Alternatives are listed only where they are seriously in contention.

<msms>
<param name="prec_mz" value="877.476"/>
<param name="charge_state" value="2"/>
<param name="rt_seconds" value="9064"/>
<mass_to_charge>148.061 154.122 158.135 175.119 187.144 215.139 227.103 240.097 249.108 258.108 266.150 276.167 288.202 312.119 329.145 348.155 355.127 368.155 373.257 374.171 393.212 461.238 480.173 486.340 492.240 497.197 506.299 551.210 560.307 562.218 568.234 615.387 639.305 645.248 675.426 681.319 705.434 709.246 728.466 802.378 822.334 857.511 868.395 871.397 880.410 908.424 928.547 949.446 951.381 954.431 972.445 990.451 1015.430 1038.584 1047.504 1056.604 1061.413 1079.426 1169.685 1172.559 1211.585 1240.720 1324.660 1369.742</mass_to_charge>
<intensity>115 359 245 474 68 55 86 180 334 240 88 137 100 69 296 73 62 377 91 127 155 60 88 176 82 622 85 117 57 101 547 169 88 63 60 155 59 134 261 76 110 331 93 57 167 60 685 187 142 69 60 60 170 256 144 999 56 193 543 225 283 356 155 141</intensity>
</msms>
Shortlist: {"QQQEAIQAELELK[+70.0419]R": "90%"}
Calculated monoisotopic mass: 1752.9370 Da; Matched intensity: 56%; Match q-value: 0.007; From protein: PWI domain-containing protein (CHLRE_16g678050v5, A0A2K3CV89); Position in protein: 141-154; Species: Chlamydomonas reinhardtii; Neutral mass: 1752.937 Da; Residues whose order the peaks leave open: Q1-E4
Annotated peaks: 175.119 -> y1+ | 373.257 -> y2+ | 486.340 -> y3+ | 615.387 -> y4+ | 728.466 -> y5+ | 857.511 -> y6+ | 928.547 -> y7+ | 1056.604 -> y8+ | 1169.685 -> y9+ | 1240.720 -> y10+ | 1038.584 -> y8-H2O+ | 240.097 -> b2-NH3+ | 368.155 -> b3-NH3+ | 497.197 -> b4-NH3+ | 568.234 -> b5-NH3+ | 681.319 -> b6-NH3+ | 880.410 -> b8-NH3+ | 258.108 -> internal-QE | 329.145 -> internal-QEA

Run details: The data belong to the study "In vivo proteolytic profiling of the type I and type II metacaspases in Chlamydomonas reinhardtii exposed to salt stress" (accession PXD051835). The sample was prepared from Chlamydomonas reinhardtii. The protease used was trypsin. Spectrometer: Q Exactive HF.